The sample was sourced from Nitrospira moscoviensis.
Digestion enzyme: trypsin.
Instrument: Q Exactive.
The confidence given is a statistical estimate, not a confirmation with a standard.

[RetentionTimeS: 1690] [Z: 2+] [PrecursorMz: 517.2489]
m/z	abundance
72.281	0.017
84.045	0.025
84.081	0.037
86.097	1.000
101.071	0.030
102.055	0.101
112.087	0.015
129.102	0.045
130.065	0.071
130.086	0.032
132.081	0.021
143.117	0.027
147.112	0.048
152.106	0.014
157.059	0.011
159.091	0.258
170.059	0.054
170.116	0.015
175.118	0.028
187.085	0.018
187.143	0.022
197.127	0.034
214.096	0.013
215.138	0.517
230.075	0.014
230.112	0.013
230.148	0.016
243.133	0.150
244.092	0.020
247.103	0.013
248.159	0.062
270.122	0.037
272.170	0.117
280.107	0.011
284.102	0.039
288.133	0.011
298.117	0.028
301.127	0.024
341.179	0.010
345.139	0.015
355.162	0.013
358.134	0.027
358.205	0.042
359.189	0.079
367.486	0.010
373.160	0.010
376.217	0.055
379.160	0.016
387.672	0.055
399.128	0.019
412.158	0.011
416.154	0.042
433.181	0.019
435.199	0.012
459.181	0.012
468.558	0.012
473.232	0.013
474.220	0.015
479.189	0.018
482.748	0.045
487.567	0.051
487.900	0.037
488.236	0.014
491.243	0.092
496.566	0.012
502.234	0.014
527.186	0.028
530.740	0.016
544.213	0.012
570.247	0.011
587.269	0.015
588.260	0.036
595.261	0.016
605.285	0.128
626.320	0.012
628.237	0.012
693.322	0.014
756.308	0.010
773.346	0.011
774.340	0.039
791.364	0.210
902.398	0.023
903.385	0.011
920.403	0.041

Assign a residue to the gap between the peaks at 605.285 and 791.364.
The observed gap, 186.079, agrees with the residue mass of tryptophan (W), 186.079.

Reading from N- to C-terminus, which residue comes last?
It is lysine (K).

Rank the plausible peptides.
LEWNDQTK
How sure: secure
Alternative assignments: -

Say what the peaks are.
147.112 -> y1; 248.159 -> y2; 376.217 -> y3; 491.243 -> y4; 605.285 -> y5; 791.364 -> y6; 920.403 -> y7; 243.133 -> b2; 129.102 -> y1-H2O; 130.086 -> y1-NH3; 230.148 -> y2-H2O; 358.205 -> y3-H2O; 359.189 -> y3-NH3; 473.232 -> y4-H2O; 474.220 -> y4-NH3; 587.269 -> y5-H2O; 588.260 -> y5-NH3; 773.346 -> y6-H2O; 774.340 -> y6-NH3; 387.672 -> y6-NH3++; 902.398 -> y7-H2O; 903.385 -> y7-NH3; 215.138 -> a2; 230.075 -> int ND; 230.112 -> int QT; 244.092 -> int DQ; 301.127 -> int WN; 345.139 -> int DQT; 358.134 -> int NDQ; 416.154 -> int WND; 459.181 -> int NDQT; 544.213 -> int WNDQ; 84.045 -> immonium E-H2O; 84.081 -> immonium K-NH3; 86.097 -> immonium L/I; 101.071 -> immonium Q; 102.055 -> immonium E; 159.091 -> immonium W

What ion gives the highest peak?
m/z 86.097 is immonium L/I: the immonium ion of leucine or isoleucine.

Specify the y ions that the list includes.
y1, y2, y3, y4, y5, y6 and y7.